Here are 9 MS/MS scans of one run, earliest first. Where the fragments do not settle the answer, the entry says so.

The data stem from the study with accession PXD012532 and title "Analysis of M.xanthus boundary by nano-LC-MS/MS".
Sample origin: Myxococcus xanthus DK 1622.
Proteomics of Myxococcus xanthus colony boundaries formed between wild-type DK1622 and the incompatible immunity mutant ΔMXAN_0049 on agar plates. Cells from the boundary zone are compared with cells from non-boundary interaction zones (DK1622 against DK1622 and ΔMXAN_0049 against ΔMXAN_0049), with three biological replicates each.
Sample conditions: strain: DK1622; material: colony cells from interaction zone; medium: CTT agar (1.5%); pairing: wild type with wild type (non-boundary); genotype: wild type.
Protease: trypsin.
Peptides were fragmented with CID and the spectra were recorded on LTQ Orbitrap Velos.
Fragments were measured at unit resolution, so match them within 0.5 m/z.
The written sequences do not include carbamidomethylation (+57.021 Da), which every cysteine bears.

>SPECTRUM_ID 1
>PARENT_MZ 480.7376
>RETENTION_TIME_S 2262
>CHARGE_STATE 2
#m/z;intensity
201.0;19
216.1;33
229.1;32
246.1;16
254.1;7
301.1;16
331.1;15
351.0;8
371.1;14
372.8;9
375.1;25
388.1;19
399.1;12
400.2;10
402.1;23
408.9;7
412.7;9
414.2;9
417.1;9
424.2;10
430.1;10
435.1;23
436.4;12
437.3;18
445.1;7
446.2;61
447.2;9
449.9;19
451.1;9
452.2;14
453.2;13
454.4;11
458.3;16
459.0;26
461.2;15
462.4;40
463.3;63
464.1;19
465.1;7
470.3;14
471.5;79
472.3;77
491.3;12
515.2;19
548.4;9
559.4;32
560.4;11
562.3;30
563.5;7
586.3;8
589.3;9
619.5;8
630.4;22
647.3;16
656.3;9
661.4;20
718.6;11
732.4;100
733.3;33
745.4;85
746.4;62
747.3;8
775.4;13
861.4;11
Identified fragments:
mz,ion
246.1,y2 +AR
375.1,y3 +E
446.2,y4 +A
559.4,y5 +L
630.4,y6 +A
745.4,y7 +D
437.3,y8 2+ +Q
216.1,b2 +SQ
331.1,b3 +D
402.1,b4 +A
515.2,b5 +L
586.3,b6 +A
229.1,y2-NH3
471.5,prec-H2O 2+
447.2,y4 isotope
560.4,y5 isotope
Candidates:
  SQDALAEAR: very high
Elemental formula: C38H65N13O16; Precursor error: -6.8 ppm; Share of listed intensity explained: 35%; Protein's organism: Myxococcus xanthus

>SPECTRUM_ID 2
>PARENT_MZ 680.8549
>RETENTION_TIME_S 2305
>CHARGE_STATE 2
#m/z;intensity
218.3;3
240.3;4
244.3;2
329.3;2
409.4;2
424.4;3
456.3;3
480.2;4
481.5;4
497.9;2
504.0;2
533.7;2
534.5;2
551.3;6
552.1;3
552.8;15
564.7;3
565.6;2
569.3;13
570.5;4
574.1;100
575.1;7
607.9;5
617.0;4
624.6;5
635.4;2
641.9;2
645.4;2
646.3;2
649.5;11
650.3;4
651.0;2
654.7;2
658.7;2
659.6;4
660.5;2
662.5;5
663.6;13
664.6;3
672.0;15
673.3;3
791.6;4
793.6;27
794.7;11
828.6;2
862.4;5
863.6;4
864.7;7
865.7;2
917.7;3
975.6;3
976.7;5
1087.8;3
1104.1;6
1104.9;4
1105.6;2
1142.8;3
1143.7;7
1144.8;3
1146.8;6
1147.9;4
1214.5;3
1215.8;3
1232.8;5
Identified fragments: none
Candidates: unknown

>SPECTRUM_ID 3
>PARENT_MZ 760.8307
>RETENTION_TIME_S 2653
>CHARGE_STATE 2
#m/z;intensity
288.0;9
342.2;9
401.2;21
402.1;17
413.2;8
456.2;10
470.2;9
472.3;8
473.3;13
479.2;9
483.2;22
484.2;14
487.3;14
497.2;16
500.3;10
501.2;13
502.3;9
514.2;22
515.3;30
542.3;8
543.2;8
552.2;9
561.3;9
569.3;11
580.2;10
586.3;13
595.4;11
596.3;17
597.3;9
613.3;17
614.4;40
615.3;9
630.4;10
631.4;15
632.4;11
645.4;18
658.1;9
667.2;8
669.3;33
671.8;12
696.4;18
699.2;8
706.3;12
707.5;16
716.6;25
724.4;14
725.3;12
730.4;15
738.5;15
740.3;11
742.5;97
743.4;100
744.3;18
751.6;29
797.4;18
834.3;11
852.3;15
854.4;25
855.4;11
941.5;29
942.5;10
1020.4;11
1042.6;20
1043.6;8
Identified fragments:
mz,ion
483.2,y4
669.3,y6 +SV
740.3,y7 +A
797.4,y8 +G
854.4,y9 +G
941.5,y10 +S
1042.6,y11 +T
595.4,y12 2+ +F
479.2,b4
580.2,b5 +T
667.2,b6 +S
724.4,b7 +G
852.3,b9 +GA
706.3,b7-H2O
834.3,b9-H2O
552.2,a5
855.4,y9 isotope
942.5,y10 isotope
1043.6,y11 isotope
Candidates:
  SDEFTSGGASVHQQA: very high
Elemental formula: C62H93N19O26; Precursor error: -4.6 ppm; Share of listed intensity explained: 26%; Protein's organism: Myxococcus xanthus

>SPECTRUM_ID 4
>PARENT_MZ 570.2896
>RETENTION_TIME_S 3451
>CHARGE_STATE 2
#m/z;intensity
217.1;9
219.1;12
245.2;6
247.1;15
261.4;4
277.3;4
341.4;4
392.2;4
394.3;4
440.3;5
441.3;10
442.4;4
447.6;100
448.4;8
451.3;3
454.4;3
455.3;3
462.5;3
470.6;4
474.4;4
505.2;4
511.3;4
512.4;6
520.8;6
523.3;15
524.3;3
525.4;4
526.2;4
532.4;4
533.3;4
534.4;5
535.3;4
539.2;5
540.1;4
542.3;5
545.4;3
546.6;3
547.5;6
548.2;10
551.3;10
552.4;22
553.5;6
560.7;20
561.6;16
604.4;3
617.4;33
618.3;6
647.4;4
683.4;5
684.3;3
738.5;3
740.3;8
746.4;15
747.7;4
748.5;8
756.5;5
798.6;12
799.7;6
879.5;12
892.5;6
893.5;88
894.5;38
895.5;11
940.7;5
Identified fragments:
mz,ion
392.2,y4
617.4,y6 +PQ
746.4,y7 +E
893.5,y8 +F
447.6,y8 2+
247.1,b2 +VF
394.3,b3 +F
523.3,b4 +E
748.5,b6 +PQ
219.1,a2
524.3,b4 isotope
618.3,y6 isotope
894.5,y8 isotope
Candidates:
  VFFEPQSTGK: very high
Elemental formula: C53H78N12O16; Precursor error: -1.1 ppm; Share of listed intensity explained: 52%; Protein's organism: Myxococcus xanthus

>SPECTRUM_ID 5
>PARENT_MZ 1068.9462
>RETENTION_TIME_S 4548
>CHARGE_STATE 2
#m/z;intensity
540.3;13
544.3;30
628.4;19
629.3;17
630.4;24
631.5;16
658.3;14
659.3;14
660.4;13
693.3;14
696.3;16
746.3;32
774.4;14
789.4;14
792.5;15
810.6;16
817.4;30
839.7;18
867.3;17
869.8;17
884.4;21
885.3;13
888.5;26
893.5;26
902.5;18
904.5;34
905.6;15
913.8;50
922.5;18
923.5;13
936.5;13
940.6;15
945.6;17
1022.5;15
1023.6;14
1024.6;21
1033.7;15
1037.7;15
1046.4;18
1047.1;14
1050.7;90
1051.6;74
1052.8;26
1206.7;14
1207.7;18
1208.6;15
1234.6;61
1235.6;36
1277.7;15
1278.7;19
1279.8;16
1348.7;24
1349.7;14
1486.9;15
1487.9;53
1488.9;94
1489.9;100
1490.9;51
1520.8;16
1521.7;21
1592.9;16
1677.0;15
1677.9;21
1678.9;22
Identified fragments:
mz,ion
544.3,y5
746.3,y7 +SD
893.5,y8 +F
1022.5,y9 +E
1234.6,y11 +PD
1348.7,y12 +N
1520.8,y14 +GD
913.8,y17 2+ +FGT
902.5,b8
884.4,b8-H2O
1235.6,y11 isotope
1349.7,y12 isotope
Candidates:
  FYFGTGDNPDEFSDGPENK selected as M+1: very high
Elemental formula: C95H126N22O35; Share of listed intensity explained: 22%; Protein's organism: Myxococcus xanthus

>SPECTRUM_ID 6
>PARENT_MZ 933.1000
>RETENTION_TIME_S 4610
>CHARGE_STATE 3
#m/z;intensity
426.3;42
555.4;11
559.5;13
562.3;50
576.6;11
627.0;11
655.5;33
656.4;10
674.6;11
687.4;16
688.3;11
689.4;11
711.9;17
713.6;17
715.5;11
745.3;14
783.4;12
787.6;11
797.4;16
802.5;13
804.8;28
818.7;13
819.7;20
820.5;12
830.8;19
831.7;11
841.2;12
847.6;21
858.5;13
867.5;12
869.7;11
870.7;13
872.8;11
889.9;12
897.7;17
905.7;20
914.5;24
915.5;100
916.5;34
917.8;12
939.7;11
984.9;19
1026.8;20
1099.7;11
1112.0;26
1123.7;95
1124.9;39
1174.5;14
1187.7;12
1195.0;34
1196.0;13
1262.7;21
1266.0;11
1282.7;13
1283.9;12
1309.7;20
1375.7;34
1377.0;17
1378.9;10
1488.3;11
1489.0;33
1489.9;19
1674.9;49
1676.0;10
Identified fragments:
mz,ion
426.3,y4
555.4,y5 +E
713.6,y7 +SA
939.7,y9 +PE
1026.8,y10 +S
1123.7,y11 +P
562.3,y11 2+
627.0,y12 2+ +E
1309.7,y13 +G
655.5,y13 2+
711.9,y14 2+ +I
1112.0,y22 2+
576.6,b5
847.6,b8 +GDV
1262.7,b12
1375.7,b13 +I
1489.0,b14 +I
745.3,b14 2+
1674.9,b16 +GE
559.5,b5-NH3
1187.7,b11-H2O
1489.9,b14 isotope
1676.0,b16 isotope
Candidates:
  NFNSLGDVDENGIIGEPSPESAEPGPR: high
Elemental formula: C118H181N33O46; Precursor error: -2.0 ppm; Share of listed intensity explained: 45%; Protein's organism: Myxococcus xanthus

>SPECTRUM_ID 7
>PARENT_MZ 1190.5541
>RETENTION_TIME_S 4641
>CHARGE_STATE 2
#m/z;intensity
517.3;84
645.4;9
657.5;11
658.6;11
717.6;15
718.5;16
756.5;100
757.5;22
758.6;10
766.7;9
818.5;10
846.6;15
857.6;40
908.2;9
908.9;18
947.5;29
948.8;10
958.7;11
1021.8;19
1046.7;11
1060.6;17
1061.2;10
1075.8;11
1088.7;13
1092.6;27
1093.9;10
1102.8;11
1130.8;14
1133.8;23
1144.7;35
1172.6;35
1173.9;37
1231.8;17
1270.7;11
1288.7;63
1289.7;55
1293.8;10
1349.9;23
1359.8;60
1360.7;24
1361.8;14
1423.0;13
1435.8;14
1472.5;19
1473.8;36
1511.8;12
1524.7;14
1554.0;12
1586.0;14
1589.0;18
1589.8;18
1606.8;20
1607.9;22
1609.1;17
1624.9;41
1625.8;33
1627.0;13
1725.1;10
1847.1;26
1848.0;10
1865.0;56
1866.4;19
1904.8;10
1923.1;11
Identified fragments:
mz,ion
756.5,y7
857.6,y8 +T
1144.7,y11 +GET
1231.8,y12 +S
1288.7,y13 +G
1359.8,y14 +A
1092.6,b10
1293.8,b13 +GSG
1624.9,b16 +ETT
1923.1,b19 +PNS
1270.7,y13-H2O
1606.8,b16-H2O
958.7,y9 or y19 2+
757.5,y7 isotope
1289.7,y13 isotope
1360.7,y14 isotope
1625.8,b16 isotope
Candidates:
  FVFADDNVLAGSGETTPNSPDAR: high
Elemental formula: C102H154N28O38; Precursor error: -1.8 ppm; Share of listed intensity explained: 40%; Protein's organism: Myxococcus xanthus

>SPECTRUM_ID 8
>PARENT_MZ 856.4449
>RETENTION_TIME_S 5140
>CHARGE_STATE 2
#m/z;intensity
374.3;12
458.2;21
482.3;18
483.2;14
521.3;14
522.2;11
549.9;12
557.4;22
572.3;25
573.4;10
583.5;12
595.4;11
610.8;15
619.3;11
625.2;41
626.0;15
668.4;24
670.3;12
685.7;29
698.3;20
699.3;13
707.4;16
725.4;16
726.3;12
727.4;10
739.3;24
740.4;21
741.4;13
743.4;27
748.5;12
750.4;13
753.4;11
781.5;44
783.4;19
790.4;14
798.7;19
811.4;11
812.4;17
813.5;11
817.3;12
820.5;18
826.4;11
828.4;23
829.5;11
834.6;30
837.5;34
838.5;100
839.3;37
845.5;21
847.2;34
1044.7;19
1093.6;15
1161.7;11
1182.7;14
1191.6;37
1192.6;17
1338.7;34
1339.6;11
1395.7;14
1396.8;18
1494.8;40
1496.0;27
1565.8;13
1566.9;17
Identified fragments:
mz,ion
374.3,y4
521.3,y5 +F
668.4,y6 +F
1093.6,y10
625.2,y11 2+ +R
619.3,b5
845.5,b7 +PE
1044.7,b9 +QA
1191.6,b10 +F
1338.7,b11 +F
1395.7,b12 +G
1494.8,b13 +V
1565.8,b14 +A
828.4,b7-NH3
698.3,b6-H2O or b12 2+
783.4,b14 2+ or y14 2+
847.2,prec-H2O 2+
829.5,b7-NH3 isotope
1192.6,b10 isotope
1339.6,b11 isotope
Candidates:
  FSLDRPEQAFFGVAK: very high
Elemental formula: C80H118N20O22; Precursor error: +1.3 ppm; Share of listed intensity explained: 33%; Protein's organism: Myxococcus xanthus

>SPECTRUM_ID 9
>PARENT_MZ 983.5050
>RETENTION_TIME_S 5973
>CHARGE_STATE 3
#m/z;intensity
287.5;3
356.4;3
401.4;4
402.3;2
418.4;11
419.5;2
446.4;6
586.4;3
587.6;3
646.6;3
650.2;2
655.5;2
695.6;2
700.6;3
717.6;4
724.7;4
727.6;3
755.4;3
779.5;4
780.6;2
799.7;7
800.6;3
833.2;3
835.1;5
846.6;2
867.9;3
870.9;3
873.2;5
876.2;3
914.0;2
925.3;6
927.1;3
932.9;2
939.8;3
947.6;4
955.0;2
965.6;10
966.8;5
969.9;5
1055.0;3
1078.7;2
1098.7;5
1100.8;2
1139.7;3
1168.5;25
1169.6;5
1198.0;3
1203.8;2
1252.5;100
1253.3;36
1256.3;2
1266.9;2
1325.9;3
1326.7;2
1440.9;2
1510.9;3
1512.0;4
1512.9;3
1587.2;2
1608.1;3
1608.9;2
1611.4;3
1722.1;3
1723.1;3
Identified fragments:
mz,ion
646.6,y6
717.6,y7 +A
846.6,y8 +E
1325.9,y13
755.4,y15 2+ +AI
925.3,y18 2+ +PLE
1168.5,y22 2+
1203.8,y23 2+ +A
1252.5,y24 2+ +P
446.4,b5
1100.8,b11
1510.9,b15
418.4,a5
1326.7,y13 isotope
1512.0,b15 isotope
Candidates:
  FAGGLPAPELFPLEAIAEAHAEALATEGR: high
Elemental formula: C134H206N34O41; Precursor error: -5.0 ppm; Share of listed intensity explained: 47%; Protein's organism: Myxococcus xanthus